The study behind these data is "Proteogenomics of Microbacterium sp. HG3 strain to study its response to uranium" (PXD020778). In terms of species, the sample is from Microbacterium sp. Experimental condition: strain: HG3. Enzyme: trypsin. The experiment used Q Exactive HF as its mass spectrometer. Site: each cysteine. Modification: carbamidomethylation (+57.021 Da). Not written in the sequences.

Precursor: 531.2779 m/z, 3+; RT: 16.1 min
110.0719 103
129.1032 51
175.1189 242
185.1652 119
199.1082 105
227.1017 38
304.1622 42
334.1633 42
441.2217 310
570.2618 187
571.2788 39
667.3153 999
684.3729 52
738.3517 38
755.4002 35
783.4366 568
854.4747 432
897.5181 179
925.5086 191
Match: VLRELGDAAPEHER (prob. 0.99)
Modified residues: none
Elemental formula: C67H110N22O23
Calculated monoisotopic mass: 1590.8114 Da
Mass error: +0.3 ppm
Bond coverage: 7 of 13
Precursor neutral mass: 1590.812 Da
Peak identities: 175.1189: y1, 304.1622: y2, 441.2217: y3, 570.2618: y4, 667.3153: y5, 334.1633: y5^2, 738.3517: y6, 783.4366: b7, 854.4747: b8, 925.5086: b9, 185.1652: a2, 897.5181: a9, 199.1082: int(PE-28), 227.1017: int(PE), 110.0719: H immonium